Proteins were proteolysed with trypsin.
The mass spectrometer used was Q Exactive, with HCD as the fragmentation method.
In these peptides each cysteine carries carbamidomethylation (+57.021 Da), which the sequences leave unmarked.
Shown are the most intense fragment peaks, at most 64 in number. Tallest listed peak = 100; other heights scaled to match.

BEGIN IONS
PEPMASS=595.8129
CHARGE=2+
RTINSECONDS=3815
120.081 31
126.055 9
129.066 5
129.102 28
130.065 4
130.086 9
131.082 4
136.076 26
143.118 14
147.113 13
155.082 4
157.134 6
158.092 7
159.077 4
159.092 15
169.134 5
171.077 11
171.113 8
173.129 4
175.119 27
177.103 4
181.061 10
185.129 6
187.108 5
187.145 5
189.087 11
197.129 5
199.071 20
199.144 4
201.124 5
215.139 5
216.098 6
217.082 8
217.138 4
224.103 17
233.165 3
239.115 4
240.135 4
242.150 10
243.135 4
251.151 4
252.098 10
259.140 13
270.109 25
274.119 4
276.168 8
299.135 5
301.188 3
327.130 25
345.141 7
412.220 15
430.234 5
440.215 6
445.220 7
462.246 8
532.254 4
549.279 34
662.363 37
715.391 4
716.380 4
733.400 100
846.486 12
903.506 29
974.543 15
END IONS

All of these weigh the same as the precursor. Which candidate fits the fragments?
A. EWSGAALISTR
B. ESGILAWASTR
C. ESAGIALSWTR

Answer: C
Count the b and y ions that match: 2 for A, 4 for B and 11 for C.

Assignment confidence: confident, 99%
Assigned peaks: 175.12 y1 +R | 276.17 y2 +T | 462.25 y3 +W | 549.28 y4 +S | 662.36 y5 +L | 733.40 y6 +A | 846.49 y7 +I | 903.51 y8 +G | 974.54 y9 +A | 217.08 b2 +ES | 345.14 b4 +AG | 158.09 y1-NH3 | 259.14 y2-NH3 | 445.22 y3-NH3 | 532.25 y4-NH3 | 715.39 y6-H2O | 716.38 y6-NH3 | 199.07 b2-H2O | 270.11 b3-H2O | 327.13 b4-H2O | 440.22 b5-H2O | 189.09 a2 | 129.07 int AG | 131.08 int SA-CO | 143.12 int GI-CO | 157.13 int IA-CO | 159.08 int SA | 171.11 int GI | 173.13 int LS-CO | 185.13 int IA | 201.12 int LS | 216.10 int SAG | 242.15 int AGI | 274.12 int SW | 159.09 W immonium